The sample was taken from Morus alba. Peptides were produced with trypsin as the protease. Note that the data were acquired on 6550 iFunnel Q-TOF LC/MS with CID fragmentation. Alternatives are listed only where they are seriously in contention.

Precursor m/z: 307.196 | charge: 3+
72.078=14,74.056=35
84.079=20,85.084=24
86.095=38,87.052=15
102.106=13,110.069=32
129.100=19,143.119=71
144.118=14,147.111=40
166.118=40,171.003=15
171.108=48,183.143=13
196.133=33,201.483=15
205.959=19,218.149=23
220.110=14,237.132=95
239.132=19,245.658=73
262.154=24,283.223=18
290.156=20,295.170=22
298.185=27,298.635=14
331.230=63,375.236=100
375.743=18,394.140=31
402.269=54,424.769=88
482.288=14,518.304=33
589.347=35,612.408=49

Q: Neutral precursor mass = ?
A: The neutral mass is 918.566 Da, from (m/z − 1.00728) × 3.

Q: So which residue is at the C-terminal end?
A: The residue is lysine (K).

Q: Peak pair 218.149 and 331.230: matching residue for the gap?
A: For a gap of 113.081, the match is leucine or isoleucine (L/I), with residue mass 113.084.

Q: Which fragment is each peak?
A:
y(1) +K: 147.11
y(2) +A: 218.15
y(3) +L: 331.23
y(3)(2+): 166.12
y(4) +A: 402.27
y(6) +PI: 612.41
y(7)(2+) +H: 375.24
y(8)(2+) +V: 424.77
b(5): 518.30
b(6) +A: 589.35
b(6)(2+): 295.17
y(1)-H2O: 129.10
b(3)-H2O: 290.16
a(2): 143.12
VH internal: 237.13
imm. V: 72.08
imm. L/I: 86.10
imm. H: 110.07

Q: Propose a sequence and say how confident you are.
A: AVHPIALAK, probability 0.99